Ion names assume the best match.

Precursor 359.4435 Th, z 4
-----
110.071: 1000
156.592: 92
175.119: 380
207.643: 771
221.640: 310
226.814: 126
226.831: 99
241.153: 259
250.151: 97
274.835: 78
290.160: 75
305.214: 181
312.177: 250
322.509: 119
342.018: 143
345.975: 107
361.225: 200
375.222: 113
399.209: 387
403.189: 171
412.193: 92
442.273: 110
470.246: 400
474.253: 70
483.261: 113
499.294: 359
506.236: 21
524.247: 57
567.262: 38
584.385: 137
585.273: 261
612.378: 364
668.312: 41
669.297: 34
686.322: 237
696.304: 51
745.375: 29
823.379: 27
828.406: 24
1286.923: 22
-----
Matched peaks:
ion	m/z
y1+ +R	175.119
y2+ +H	312.177
y2++	156.592
y3+ +S	399.209
y4+ +A	470.246
y5+ +D	585.273
y6+ +T	686.322
y7+ +H	823.379
y7++	412.193
b1+ +[+304.2071]-H	442.273
b1++	221.640
b2+ +G	499.294
b2++	250.151
b3+ +L	612.378
b4++ +H	375.222
b6++ +TD	483.261
b6+++	322.509
y5-H2O+	567.262
y6-H2O+	668.312
y6-NH3+	669.297
y7-H2O++	403.189
b6-H2O++	474.253
a3+	584.385
Imm-H	110.071
tag ion	305.214
Possible peptides:
- [+304.2071]-HGLHTDASHR: very high, 99%
Mods: a TMTpro tag on the N-terminus; Molecular formula: C54[13C]7H96N20[15N]2O18; Precursor mass error: +0.0 ppm; Bond coverage: 9 of 9; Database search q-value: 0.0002; Neutral mass: 1433.745 Da; Order not fixed by the main ion series: none

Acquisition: Digestion protease: trypsin. Measured on Orbitrap Fusion Lumos.